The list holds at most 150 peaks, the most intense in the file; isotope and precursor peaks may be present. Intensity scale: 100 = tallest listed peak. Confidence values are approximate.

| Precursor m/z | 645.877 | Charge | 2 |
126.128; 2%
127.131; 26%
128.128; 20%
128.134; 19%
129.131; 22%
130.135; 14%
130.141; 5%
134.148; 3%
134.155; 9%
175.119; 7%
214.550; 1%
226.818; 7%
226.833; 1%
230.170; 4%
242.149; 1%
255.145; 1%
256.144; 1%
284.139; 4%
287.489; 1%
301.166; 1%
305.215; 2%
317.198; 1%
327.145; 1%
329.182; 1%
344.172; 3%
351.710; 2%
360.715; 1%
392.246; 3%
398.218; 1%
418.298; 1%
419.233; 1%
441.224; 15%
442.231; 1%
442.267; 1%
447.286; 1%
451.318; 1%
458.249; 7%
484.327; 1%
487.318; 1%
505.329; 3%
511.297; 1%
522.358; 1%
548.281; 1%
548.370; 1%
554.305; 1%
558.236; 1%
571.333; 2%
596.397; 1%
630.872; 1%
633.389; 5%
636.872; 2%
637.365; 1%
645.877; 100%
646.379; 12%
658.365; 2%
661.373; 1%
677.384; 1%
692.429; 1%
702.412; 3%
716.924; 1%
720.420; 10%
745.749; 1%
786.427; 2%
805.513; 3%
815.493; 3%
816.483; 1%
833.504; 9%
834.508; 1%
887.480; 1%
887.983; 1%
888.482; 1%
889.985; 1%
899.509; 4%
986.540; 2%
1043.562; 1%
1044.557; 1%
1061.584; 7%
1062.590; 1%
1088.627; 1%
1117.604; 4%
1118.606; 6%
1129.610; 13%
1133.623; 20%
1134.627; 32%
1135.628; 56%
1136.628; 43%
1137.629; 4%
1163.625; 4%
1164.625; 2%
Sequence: (+304.21)-SLQSLPWR
Chance of being right: 99%
Lower-ranked matches: none in contention
Theoretical neutral mass: 1289.7417 Da
Intensity explained: 58%
Bond coverage: 6 of 7
Ions assigned: reporter ion at 126.13, reporter ion at 127.13, reporter ion at 128.13, reporter ion at 128.13, reporter ion at 129.13, reporter ion at 130.14, reporter ion at 130.14, reporter ion at 134.15, reporter ion at 134.16, y1 at 175.12, tag ion at 305.22, int(LQS) at 329.18, y2-17 at 344.17, b1 at 392.25, y3-17 at 441.22, y3-17 isotope at 442.23, int(LQSL) at 442.27, y3 at 458.25, b2-18 at 487.32, b2 at 505.33, y4-17 at 554.31, y4 at 571.33, b3 at 633.39, parent-18^2+ at 636.87, parent-17^2+ at 637.37, parent^2+ at 645.88, parent^2+ isotope at 646.38, y5 at 658.37, a4 at 692.43, b4-18 at 702.41, b4 at 720.42, y6 at 786.43, a5 at 805.51, b5-18 at 815.49, b5-17 at 816.48, b5 at 833.50, b5 isotope at 834.51, y7 at 899.51

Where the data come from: Enzyme: trypsin. Mass spectrometer used: Orbitrap Fusion Lumos.